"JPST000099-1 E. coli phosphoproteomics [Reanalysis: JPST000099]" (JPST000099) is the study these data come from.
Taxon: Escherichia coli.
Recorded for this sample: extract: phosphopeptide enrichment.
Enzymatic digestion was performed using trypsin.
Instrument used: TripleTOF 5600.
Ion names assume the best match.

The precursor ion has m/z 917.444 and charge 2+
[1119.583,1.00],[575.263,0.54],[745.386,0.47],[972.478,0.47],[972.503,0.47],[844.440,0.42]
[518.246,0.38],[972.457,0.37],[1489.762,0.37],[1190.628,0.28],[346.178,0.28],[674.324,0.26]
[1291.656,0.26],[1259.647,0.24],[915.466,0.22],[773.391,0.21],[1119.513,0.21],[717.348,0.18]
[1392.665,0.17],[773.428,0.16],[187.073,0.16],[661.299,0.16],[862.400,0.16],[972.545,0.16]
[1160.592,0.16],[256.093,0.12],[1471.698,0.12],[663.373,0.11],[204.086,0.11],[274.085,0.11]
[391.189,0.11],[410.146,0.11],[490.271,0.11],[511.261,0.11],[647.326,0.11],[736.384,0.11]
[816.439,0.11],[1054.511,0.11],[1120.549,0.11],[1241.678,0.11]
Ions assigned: {"y12": 1119.583, "y6": 575.263, "y16 2+": 745.386, "y11": 972.478, "y9": 844.440, "b11-H2O": 972.457, "y16": 1489.762, "y3": 346.178, "y7": 674.324, "y14": 1291.656, "b14": 1259.647, "y10": 915.466, "y8": 773.391, "y15": 1392.665, "b2": 187.073, "b9": 862.400, "b3-H2O": 256.093, "y16-H2O 2+": 736.384}
Peptide call: GESAPTTAFGAAVVGGDNGR
Estimated confidence: confident, 99%
Chemical formula: C76H120N24O29
Monoisotopic mass: 1832.8653 Da
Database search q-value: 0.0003
Organism: Escherichia coli
Neutral mass: 1832.873 Da
Stretches of unproven order: G1-E2, S3-A4, T7-A8, G15-D17, N18-R20